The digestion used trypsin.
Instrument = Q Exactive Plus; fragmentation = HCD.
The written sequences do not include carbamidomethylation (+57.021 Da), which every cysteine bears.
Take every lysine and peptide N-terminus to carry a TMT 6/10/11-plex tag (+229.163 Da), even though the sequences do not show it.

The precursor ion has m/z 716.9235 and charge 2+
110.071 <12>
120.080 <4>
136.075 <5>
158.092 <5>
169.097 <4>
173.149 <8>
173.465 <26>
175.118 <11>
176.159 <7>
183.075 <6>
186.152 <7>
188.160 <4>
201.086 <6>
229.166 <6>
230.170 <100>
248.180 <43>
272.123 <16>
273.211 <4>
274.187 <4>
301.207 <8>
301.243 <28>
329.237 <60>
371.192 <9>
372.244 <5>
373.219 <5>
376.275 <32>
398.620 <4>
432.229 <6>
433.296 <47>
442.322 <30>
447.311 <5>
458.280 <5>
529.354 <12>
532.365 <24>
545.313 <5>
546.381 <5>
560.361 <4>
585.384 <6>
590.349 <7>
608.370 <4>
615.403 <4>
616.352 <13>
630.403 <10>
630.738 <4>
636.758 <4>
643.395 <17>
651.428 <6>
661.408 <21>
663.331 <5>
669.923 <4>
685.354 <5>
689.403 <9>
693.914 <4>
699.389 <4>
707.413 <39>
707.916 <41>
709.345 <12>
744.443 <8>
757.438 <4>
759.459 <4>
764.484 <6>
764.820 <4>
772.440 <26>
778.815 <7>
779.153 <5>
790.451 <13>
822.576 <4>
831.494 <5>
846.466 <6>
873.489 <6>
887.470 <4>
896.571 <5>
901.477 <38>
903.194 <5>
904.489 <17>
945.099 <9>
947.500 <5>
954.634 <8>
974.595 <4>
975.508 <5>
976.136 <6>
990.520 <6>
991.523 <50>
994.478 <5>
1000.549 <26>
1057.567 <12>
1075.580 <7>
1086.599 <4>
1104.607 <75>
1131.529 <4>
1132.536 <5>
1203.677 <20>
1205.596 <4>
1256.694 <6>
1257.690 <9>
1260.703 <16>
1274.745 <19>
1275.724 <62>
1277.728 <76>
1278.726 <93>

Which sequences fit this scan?
  VLSNEEVGK (confidence 99%)

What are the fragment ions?
376.275 is y_1, 433.296 is y_2, 532.365 is y_3, 661.408 is y_4, 790.451 is y_5, 904.489 is y_6, 991.523 is y_7, 1104.607 is y_8, 329.237 is b_1, 442.322 is b_2, 529.354 is b_3, 643.395 is b_4, 772.440 is b_5, 901.477 is b_6, 1000.549 is b_7, 1057.567 is b_8, 887.470 is y_6-NH3, 1086.599 is y_8-H2O, 301.243 is a_1, 615.403 is a_4, 744.443 is a_5, 873.489 is a_6, 707.916 is p-H2O^2, 230.170 is tag ion

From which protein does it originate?
propanoyl-CoA C-acyltransferase (CTHT_0001440, G0RZ23, Chaetomium thermophilum), residues 407 to 415.

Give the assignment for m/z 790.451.
Ion: y_5. m/z: 790.451. Corresponds to the last 5 residues (EEVGK), charge 1+.

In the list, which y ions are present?
y1, y2, y3, y4, y5, y6, y7 and y8.